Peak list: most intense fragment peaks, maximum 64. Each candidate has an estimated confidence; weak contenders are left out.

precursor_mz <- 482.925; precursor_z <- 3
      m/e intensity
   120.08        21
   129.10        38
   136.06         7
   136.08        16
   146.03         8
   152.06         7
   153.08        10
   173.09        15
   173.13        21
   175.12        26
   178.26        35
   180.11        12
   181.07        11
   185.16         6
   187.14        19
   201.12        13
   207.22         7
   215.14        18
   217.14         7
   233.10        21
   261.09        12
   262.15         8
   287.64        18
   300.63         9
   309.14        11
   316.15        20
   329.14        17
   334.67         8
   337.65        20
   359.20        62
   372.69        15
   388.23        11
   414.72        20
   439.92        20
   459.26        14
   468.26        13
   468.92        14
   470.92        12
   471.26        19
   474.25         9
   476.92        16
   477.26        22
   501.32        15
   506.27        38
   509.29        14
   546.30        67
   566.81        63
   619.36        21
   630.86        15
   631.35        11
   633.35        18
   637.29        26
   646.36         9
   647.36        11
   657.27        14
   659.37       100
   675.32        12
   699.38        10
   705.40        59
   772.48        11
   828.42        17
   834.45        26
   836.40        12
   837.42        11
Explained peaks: [(120.08, "imm F"), (175.12, "y1"), (180.11, "y3++"), (262.15, "y2"), (359.20, "y3"), (414.72, "b7++"), (439.92, "y11+++"), (471.26, "b8++"), (476.92, "precursor-H2O+++"), (477.26, "precursor-NH3+++"), (506.27, "y4"), (509.29, "y8++"), (566.81, "y9++"), (619.36, "y5"), (630.86, "y10++"), (659.37, "y11++"), (699.38, "b6"), (828.42, "b7")]
Putative IDs:
1. [Acetyl]-SGKDRIEIFPSR | 99%
Modified residues: acetylation on the N-terminus
Monoisotopic mass: 1445.7627 Da
Explained intensity: 40%
Bond coverage: 10 of 11
From protein: V-type proton ATPase subunit D (Atp6v1d, P57746)
Location: 2-13

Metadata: Organism of origin: Mus musculus. Protease for the digest: trypsin. The peptide ions were fragmented by HCD; the mass spectrometer was Orbitrap Fusion Lumos.